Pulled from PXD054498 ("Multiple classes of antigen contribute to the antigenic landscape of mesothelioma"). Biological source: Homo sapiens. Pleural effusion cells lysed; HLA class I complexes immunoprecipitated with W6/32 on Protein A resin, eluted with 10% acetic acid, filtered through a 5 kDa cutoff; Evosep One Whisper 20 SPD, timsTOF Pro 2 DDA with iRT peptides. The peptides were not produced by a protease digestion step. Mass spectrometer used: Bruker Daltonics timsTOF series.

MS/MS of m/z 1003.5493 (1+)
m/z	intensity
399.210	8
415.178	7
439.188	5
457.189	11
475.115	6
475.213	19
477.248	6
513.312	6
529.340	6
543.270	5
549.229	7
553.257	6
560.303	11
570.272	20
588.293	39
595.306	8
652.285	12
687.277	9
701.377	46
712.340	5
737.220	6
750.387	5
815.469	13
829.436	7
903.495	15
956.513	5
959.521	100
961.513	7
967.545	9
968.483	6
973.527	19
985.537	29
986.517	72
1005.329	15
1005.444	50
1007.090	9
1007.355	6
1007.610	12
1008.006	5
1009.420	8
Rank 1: TSSAQIIQR, possible, 55%; alternatively PEFTLLQR, possible, 40%
More than one peptide fits the precursor and some of the fragments.
Observed mass: 1002.542 Da
Assigned peaks (first sequence): 475.213 b5 | 529.340 y4 | 560.303 a6 | 588.293 b6 | 701.377 b7 | 815.469 y7 | 829.436 b8 | 985.537 p-H2O | 986.517 p-NH3